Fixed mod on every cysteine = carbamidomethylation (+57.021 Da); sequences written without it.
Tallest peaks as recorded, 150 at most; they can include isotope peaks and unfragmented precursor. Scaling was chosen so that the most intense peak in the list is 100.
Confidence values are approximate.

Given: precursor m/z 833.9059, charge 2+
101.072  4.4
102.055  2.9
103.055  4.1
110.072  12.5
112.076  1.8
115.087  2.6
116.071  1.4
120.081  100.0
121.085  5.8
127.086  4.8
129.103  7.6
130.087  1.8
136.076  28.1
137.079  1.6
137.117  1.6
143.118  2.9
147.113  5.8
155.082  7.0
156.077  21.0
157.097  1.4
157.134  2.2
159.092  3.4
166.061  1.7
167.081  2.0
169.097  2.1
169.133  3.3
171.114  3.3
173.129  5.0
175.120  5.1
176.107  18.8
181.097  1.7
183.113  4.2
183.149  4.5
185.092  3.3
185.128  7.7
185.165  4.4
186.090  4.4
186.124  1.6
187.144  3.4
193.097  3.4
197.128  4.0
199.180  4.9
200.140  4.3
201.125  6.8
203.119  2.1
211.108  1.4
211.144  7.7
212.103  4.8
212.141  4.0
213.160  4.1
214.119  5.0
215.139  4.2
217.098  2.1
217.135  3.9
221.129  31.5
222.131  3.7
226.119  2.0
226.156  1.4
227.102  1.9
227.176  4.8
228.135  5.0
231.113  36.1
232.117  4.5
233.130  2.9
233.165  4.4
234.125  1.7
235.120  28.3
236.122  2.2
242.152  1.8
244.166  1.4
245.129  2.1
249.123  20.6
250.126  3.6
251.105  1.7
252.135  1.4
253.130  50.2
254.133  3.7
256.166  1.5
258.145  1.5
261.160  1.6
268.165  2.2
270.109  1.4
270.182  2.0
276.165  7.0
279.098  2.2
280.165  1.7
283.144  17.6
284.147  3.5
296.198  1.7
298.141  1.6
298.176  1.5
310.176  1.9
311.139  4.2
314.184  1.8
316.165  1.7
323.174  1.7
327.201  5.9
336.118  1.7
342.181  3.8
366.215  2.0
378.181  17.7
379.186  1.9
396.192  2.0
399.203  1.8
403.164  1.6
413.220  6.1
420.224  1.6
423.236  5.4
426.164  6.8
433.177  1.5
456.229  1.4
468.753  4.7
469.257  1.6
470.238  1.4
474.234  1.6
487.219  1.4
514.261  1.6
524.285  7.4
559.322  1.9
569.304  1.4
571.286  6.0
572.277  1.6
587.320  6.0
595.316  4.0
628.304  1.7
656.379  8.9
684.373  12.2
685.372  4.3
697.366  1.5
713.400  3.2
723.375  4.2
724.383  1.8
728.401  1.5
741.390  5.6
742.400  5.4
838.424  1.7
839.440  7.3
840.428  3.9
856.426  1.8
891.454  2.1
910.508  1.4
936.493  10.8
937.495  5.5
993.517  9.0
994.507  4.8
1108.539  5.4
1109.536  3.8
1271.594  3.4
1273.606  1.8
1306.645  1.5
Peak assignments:
- 156.08: y1 +H
- 253.13: y2 +P
- 366.22: y3 +L
- 423.24: y4 +G
- 524.29: y5 +T
- 595.32: y6 +A
- 839.44: y8 +PF
- 420.22: y8++
- 936.49: y9 +P
- 468.75: y9++
- 993.52: y10 +G
- 1108.54: y11 +D
- 1271.59: y12 +Y
- 249.12: b2 +FT
- 396.19: b3 +F
- 235.12: y2-H2O
- 231.11: b2-H2O
- 378.18: b3-H2O
- 221.13: a2
- 127.09: internal GP-CO
- 143.12: internal GL-CO
- 155.08: internal GP
- 171.11: internal GL
- 183.15: internal LP-CO
- 211.14: internal LP
- 217.14: internal PF-CO
- 245.13: internal PF
- 251.11: internal YD-CO
- 252.14: internal GPP
- 268.17: internal GLP
- 270.11: internal DGP
- 279.10: internal YD
- 283.14: internal FY-CO
- 311.14: internal FY
- 316.17: internal PFA
- 336.12: internal YDG
- 342.18: internal PPF
- 399.20: internal GPPF
- 413.22: internal PPFA
- 426.16: internal FYD
- 474.23: internal PFATG
- 571.29: internal PPFATG
- 587.32: internal PFATGL
- 110.07: immonium H
- 120.08: immonium F
- 136.08: immonium Y
- 121.09: immonium F 13C
- 137.08: immonium Y 13C
- 222.13: a2 13C
- 232.12: b2-H2O 13C
- 236.12: y2-H2O 13C
- 250.13: b2 13C
- 254.13: y2 13C
- 284.15: internal FY-CO 13C
- 379.19: b3-H2O 13C
- 469.26: y9++ 13C
- 937.50: y9 13C
- 1109.54: y11 13C
Suggested sequence: FTFYDGPPFATGLPH
Reliability: 99%
Molecular formula: C82H107N17O21; Theoretical neutral mass: 1665.7827 Da; Share of listed intensity explained: 65%; Bond coverage: 12 of 14; From protein: Isoleucine--tRNA ligase, cytoplasmic (IARS1, P41252); Position in protein: 41-55; Observed mass: 1665.797 Da; Residues the ladder does not order: F1-T2, P8-F9

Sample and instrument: The sample comes from Homo sapiens. Conditions of this sample: material: breast tumour tissue (FFPE) spiked with super-SILAC mix. Fragmentation: HCD.